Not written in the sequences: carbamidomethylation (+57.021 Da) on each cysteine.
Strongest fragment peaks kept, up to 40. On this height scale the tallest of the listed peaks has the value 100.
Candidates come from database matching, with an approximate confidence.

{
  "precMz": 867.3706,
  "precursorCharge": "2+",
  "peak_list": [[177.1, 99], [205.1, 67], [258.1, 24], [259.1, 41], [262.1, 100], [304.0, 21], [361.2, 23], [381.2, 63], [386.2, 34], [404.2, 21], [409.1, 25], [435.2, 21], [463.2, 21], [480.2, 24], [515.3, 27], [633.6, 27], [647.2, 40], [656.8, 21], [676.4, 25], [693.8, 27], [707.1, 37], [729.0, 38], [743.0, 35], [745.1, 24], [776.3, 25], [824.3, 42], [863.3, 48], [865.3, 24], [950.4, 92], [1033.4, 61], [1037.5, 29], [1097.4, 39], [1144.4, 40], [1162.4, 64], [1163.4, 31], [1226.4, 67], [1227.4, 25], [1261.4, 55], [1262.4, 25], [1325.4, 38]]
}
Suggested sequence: GFGFVEM[Oxidation]SSENEEQK
Estimated probability: 99%
Mods: oxidation on M7
Formula: C73H108N18O29S
Monoisotopic mass: 1732.7250 Da
Precursor mass error: +0.9 ppm
Intensity explained: 52%
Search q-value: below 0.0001
Ions assigned:
* 177.1 = a2
* 205.1 = b2
* 258.1 = y2-NH3
* 262.1 = b3
* 381.2 = a4
* 404.2 = y3
* 409.1 = b4
* 480.2 = a5
* 515.3 = y4-H2O
* 647.2 = y5
* 776.3 = y6
* 863.3 = y7
* 950.4 = y8
* 1097.4 = y9
* 1226.4 = y10
* 1227.4 = y10+i
* 1325.4 = y11

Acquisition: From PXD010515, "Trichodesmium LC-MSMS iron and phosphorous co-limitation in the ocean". The specimen is from Trichodesmium erythraeum IMS101. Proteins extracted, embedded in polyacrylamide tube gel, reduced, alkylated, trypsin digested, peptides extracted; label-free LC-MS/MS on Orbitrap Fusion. Digestion protease: trypsin. Acquisition was done on Orbitrap Fusion. The fragment scans are low resolution (about ±0.5 m/z).